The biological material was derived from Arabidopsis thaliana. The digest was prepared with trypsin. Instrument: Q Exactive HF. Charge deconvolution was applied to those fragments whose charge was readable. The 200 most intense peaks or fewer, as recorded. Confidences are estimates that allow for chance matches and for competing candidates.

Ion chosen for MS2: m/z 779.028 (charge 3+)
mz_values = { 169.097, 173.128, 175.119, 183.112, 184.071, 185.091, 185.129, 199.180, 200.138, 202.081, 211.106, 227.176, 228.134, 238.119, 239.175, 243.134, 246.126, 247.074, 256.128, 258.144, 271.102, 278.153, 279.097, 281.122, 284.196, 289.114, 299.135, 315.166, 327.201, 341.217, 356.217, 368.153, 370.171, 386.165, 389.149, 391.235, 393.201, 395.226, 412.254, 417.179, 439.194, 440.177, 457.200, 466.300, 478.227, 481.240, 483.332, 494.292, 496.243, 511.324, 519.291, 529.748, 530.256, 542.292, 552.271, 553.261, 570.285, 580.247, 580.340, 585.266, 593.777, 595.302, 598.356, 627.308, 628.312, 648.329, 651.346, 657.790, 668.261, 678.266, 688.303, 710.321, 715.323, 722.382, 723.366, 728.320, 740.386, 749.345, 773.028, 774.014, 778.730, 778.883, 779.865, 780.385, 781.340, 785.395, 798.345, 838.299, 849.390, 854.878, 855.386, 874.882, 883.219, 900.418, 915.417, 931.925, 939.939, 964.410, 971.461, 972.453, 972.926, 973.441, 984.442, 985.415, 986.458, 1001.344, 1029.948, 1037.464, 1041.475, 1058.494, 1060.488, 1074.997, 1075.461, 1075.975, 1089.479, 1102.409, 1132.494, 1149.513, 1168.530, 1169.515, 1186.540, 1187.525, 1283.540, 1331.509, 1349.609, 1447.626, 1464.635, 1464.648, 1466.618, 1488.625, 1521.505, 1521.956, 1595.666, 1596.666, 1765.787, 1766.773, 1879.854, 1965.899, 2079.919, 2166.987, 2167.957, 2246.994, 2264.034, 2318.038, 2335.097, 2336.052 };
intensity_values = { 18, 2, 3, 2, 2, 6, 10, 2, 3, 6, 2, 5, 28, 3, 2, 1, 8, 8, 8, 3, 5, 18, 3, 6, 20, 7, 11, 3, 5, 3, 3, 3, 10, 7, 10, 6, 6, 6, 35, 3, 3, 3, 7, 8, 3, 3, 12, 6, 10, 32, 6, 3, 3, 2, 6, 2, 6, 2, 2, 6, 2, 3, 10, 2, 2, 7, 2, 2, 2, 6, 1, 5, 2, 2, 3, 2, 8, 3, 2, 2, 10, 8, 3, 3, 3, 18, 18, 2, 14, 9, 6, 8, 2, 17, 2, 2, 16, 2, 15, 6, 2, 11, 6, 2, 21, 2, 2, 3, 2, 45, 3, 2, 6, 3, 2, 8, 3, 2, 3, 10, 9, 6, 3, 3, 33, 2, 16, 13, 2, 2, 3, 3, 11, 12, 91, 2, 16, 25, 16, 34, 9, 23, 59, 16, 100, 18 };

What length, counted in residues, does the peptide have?
Its length is 21 residues.

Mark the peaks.
y2 +MK	278.153
y3 +L	391.235
y4 +Q	519.291
y5 +E	648.329
y6 +H	785.395
y6++	393.201
y7 +D	900.418
y8 +A	971.461
y9 +S	1058.494
y9++	529.748
y10 +Q	1186.540
y10++	593.777
y11 +Y	1349.609
y12 +D	1464.648
y13 +M	1595.666
y13++	798.345
y14++ +L	854.878
y15 +G	1765.787
y16++ +L	939.939
y17 +S	1965.899
y18 +N	2079.919
y19 +S	2166.987
y20 +P	2264.034
b2 +AP	169.097
b3 +S	256.128
b4 +N	370.171
b5 +S	457.200
b6 +L	570.285
b7 +G	627.308
b8 +L	740.386
b10 +MD	986.458
b11 +Y	1149.513
b18++	972.926
y9-NH3	1041.475
y10-H2O	1168.530
y10-NH3	1169.515
y10-NH3++	585.266
y12-NH3	1447.626
y15-NH3++	874.882
y19-H2O++	1074.997
y19-NH3++	1075.461
y20-NH3	2246.994
b3-H2O	238.119
b5-H2O	439.194
b5-NH3	440.177
b6-H2O	552.271
b6-NH3	553.261
b8-H2O	722.382
b8-NH3	723.366
b11-NH3	1132.494
b18-NH3++	964.410
a3	228.134
a6	542.292
prec-H2O+++	773.028
int. SN-H2O	184.071
int. PS	185.091
int. SN	202.081
int. MD	247.074
int. SLG	258.144
int. SNS-H2O	271.102
int. DY	279.097
int. PSN-H2O	281.122
int. LGL	284.196
int. SNS	289.114
int. PSN	299.135
int. NSL	315.166
int. PSNS	386.165
int. GLMD	417.179
y14++ iso1	855.386
y13 iso1	1596.666

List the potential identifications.
#1 APSNSLGLMDYQSADHEQLMK [99%]

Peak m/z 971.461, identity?
m/z 971.461 corresponds to y8, i.e. the last 8 residues (ADHEQLMK), charge 1+.

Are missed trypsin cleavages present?
Missed cleavages: none.

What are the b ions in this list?
b2, b3, b4, b5, b6, b7, b8, b10, b11 and b18.

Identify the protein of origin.
Topless-related protein 2 (TPR2, Q9LRZ0), residues 290 to 310 (other genes whose proteins hold it: 1).